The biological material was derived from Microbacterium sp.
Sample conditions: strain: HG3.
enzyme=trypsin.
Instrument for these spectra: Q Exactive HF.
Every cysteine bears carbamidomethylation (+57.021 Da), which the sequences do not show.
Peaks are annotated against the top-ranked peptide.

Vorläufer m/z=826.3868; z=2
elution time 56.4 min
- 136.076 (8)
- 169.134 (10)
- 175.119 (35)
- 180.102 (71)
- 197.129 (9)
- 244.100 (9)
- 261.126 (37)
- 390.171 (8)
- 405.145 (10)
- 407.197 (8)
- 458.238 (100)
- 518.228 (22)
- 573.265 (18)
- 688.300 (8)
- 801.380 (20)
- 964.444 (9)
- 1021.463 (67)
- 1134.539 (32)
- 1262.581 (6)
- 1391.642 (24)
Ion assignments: 175.12: y1, 458.24: y4, 573.27: y5, 688.30: y6, 801.38: y7, 964.44: y8, 1021.46: y9, 1134.54: y10, 1262.58: y11, 1391.64: y12, 261.13: b2, 390.17: b3, 518.23: b4, 197.13: b2-CH4SO, 405.15: int M(+15.99)EQ, 136.08: imm Y
Candidates, best first:
* LM(+15.99)EQLGYLDDPADR - 0.99
Mass error: +1.9 ppm; Intensity explained: 81%; Measured neutral mass: 1650.759 Da; Order taken from the database: L1-M2, P11-D13